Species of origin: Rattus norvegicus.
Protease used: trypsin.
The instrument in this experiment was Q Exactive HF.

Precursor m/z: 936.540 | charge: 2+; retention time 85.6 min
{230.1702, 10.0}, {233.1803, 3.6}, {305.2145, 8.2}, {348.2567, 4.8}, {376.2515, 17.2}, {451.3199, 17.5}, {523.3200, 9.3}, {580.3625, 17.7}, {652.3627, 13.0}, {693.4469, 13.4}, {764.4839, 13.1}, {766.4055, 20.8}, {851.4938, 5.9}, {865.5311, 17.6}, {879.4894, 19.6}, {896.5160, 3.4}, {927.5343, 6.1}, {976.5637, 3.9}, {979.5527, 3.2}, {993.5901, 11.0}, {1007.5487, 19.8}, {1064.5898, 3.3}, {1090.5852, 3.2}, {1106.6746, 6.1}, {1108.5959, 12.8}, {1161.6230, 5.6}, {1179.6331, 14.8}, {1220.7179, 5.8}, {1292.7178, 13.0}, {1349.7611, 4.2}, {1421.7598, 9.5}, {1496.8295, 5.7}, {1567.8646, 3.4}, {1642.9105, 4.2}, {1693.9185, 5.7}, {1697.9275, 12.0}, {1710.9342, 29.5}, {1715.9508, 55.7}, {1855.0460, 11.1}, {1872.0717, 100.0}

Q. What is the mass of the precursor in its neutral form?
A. Using (m/z − 1.00728) × 2, the mass is 1871.065 Da.

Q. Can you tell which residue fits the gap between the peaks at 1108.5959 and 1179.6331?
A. Spacing 71.0372 -> alanine (A), residue mass 71.0371.

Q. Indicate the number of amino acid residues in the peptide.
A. Number of residues: 11.

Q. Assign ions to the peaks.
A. cleaved tag 305.21, a1 348.26, b1 376.25, y1 451.32, b2 523.32, y2 580.36, b3 652.36, y3 693.45, y4 764.48, b4 766.41, a5 851.49, y5 865.53, b5 879.49, p-H2O++ 927.53, y6-NH3 976.56, a6 979.55, y6 993.59, b6 1007.55, b7-H2O 1090.59, y7 1106.67, b7 1108.60, b8-H2O 1161.62, b8 1179.63, y8 1220.72, b9 1292.72, y9 1349.76, b10 1421.76, y10 1496.83, p 1872.07

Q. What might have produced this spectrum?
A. [+304.2071]-AFENLQTAIEK[+304.2071], very high

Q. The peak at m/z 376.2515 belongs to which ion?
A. The ion at m/z 376.2515 is b1, corresponding to the first residue (A), charge 1+.

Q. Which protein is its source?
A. Protein associated with LIN7 2, MAGUK p55 family member (Pals2, B5DFE0), residues 542 to 552.

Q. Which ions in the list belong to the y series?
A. y1, y2, y3, y4, y5, y6, y7, y8, y9 and y10.